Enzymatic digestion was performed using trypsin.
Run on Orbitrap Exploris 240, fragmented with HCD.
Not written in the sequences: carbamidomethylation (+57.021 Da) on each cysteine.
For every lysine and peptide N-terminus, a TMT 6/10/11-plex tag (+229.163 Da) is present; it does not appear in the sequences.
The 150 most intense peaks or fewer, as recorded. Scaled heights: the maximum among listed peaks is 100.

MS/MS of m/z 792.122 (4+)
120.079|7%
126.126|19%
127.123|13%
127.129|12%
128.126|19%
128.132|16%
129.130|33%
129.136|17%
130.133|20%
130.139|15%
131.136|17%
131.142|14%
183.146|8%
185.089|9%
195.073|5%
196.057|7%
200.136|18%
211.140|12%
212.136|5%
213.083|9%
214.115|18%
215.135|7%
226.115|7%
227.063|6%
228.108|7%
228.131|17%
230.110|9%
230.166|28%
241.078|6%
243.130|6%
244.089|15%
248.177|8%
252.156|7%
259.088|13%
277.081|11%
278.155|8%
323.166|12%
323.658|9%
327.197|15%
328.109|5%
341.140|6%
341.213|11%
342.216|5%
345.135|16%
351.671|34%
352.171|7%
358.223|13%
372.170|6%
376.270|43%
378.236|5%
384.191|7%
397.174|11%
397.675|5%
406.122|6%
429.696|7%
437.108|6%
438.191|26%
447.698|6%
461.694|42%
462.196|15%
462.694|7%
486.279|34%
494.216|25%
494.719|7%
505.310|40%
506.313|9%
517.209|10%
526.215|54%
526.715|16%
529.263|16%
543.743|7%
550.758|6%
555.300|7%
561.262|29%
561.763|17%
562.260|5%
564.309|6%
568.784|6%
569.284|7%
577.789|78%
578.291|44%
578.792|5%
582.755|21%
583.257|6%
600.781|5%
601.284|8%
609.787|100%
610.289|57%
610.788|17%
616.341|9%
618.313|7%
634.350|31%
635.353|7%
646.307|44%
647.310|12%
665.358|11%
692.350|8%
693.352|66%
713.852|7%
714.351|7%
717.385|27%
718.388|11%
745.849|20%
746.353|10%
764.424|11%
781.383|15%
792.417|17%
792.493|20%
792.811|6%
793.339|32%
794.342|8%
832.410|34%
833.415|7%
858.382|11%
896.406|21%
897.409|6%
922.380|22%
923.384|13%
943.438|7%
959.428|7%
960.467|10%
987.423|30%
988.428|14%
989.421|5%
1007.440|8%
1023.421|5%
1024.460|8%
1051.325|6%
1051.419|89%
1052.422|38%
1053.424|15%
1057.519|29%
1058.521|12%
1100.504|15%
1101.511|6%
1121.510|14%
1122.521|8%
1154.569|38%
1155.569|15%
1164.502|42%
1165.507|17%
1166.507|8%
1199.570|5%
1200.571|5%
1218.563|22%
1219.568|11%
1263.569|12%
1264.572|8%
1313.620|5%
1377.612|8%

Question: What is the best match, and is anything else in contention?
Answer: QQCM(ox)EELVNLITQDPPQDM(ox)EEK, 99%

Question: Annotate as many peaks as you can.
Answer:
| m/z | ion |
|---|---|
| 609.787 | y8++ |
| 1051.419 | b6 |
| 577.789 | y8-CH4SO++ |
| 610.289 | y8++ iso1 |
| 646.307 | b3 |
| 578.291 | y8-CH4SO++ iso1 |
| 376.270 | y1 |
| 1164.502 | b7 |
| 505.310 | y2 |
| 1052.422 | b6 iso1 |
| 1154.569 | y8-CH4SO |
| 832.410 | y5-CH4SO |
| 486.279 | b2 |
| 129.130 | reporter ion |
| 634.350 | y3 |
| 987.423 | b6-CH4SO |
| 1057.519 | y7-CH4SO |
| 561.262 | y7++ |
| 230.166 | whole tag |
| 717.385 | y4-CH4SO |
| 438.191 | internal QDPP |
| 922.380 | b5 |
| 1218.563 | y8 |
| 896.406 | y5 |
| 130.133 | reporter ion |
| 126.126 | reporter ion |
| 128.126 | reporter ion |
| 129.136 | reporter ion |
| 1165.507 | b7 iso1 |
| 610.788 | y8++ iso2 |
| 131.136 | reporter ion |
| 561.763 | y7++ iso1 |
| 345.135 | internal TQD |
| 128.132 | reporter ion |
| 529.263 | y7-CH4SO++ |
| 1100.504 | b7-CH4SO |
| 1155.569 | y8-CH4SO iso1 |
| 781.383 | y4 |
| 130.139 | reporter ion |
| 327.197 | internal LVN |
| 1053.424 | b6 iso2 |
| 988.428 | b6-CH4SO iso1 |
| 131.142 | reporter ion |
| 1121.510 | y7 |
| 923.384 | b5 iso1 |
| 358.223 | b1 |
| 127.123 | reporter ion |
| 1058.521 | y7-CH4SO iso1 |
| 323.166 | internal PPQ |
| 127.129 | reporter ion |
| 647.310 | b3 iso1 |
| 1263.569 | b8 |
| 341.213 | internal NLI |
| 718.388 | y4-CH4SO iso1 |
| 858.382 | b5-CH4SO |
| 1219.568 | y8 iso1 |
| 960.467 | y6-CH4SO |
| 616.341 | y3-H2O |
| 506.313 | y2 iso1 |
| 1122.521 | y7 iso1 |
| 1377.612 | b9 |
| 1024.460 | y6 |
| 1166.507 | b7 iso2 |
| 1264.572 | b8 iso1 |
| 1007.440 | y6-NH3 |
| 635.353 | y3 iso1 |
| 833.415 | y5-CH4SO iso1 |
| 618.313 | a3 |
| 943.438 | y14-NH3++ |
| 406.122 | internal M(ox)EE |
| 341.140 | internal QDP |
| 1101.511 | b7-CH4SO iso1 |
| 372.170 | internal EEL |
| 437.108 | internal CM(ox)E |
| 897.409 | y5 iso1 |
| 562.260 | y7++ iso2 |
| 1023.421 | a6 |
| 1199.570 | b8-CH4SO |
| 578.792 | y8-CH4SO++ iso2 |
| 1200.571 | b8-CH4SO iso1 |
| 342.216 | internal NLI iso1 |
| 1313.620 | b9-CH4SO |
| 600.781 | y8-H2O++ |

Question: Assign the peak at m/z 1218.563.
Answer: That's y8 at m/z 1218.563, in other words the last 8 residues (PPQDMEEK), charge 1+.

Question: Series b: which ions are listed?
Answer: b1, b2, b3, b5, b6, b7, b8 and b9.

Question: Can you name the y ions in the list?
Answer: y1, y2, y3, y4, y5, y6, y7 and y8.